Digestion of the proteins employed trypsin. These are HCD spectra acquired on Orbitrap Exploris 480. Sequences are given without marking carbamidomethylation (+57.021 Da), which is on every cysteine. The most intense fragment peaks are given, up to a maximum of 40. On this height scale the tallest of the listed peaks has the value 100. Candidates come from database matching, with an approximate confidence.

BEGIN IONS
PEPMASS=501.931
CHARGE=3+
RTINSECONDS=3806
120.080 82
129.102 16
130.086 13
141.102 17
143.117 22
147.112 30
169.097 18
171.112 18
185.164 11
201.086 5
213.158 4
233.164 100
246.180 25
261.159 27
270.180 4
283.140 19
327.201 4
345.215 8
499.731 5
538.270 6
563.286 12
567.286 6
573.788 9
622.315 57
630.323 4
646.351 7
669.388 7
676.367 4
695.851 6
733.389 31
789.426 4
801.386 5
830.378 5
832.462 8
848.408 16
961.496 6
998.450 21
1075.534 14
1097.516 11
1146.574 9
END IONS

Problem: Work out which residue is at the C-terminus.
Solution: Lysine (K).

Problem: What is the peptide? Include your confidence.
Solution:
  IFPANLSDRDEVK: confident

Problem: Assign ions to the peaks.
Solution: 233.16 a_2 | 120.08 immonium F | 622.32 y_11++ | 147.11 y_1 | 261.16 b_2 | 246.18 y_2 | 283.14 int(PAN) | 169.10 int(PA) | 141.10 int(PA-CO) | 848.41 y_7 | 129.10 y_1-H2O | 1075.53 y_9 | 130.09 y_1-NH3 | 573.79 y_10++ | 1146.57 y_10 | 646.35 y_5 | 695.85 y_12++ | 961.50 y_8 | 538.27 y_9++
Apparently also in the isolation window: GLVGIAM[Oxidation]PTK [z=2] - 171.11 b_2 | 270.18 b_3 | 327.20 b_4 | 345.22 y_3 | 563.29 y_5 | 676.37 y_6 | 733.39 y_7 | 832.46 y_8